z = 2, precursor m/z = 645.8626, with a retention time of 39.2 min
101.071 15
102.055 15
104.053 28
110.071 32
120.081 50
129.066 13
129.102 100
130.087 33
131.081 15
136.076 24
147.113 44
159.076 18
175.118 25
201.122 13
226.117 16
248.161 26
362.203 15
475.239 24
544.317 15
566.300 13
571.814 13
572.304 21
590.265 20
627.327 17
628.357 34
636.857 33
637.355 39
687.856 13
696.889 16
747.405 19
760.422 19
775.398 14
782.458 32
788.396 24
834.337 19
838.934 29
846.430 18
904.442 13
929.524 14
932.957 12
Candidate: QRISSPLFNTK, 99%
Modified residues: none
Calculated mass: 1289.7092 Da
Precursor error: +1.1 ppm
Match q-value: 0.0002
Protein's organism: Mus musculus
Observed mass: 1289.711 Da
Fragment matches: a(1) 101.071 | F immonium 120.081 | y(1)-18 129.102 | y(1)-17 130.087 | y(1) 147.113 | y(2) 248.161 | y(3) 362.203 | a(5) 544.317 | b(5) 572.304 | parent-18^2+ 636.857 | parent-17^2+ 637.355 | b(7) 782.458 | b(8) 929.524

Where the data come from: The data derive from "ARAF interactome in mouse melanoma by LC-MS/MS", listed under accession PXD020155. Source species: Mus musculus. Sample conditions: strain: NRAS-mutated mouse melanoma cells; material: cultured melanoma cells; medium: HAM F-12 with 10% fetal bovine serum; extract: anti-ARAF immunoprecipitation, on-bead tryptic digest. The proteins underwent trypsin digestion. Fragment spectra were generated by HCD and measured on Q Exactive HF-X.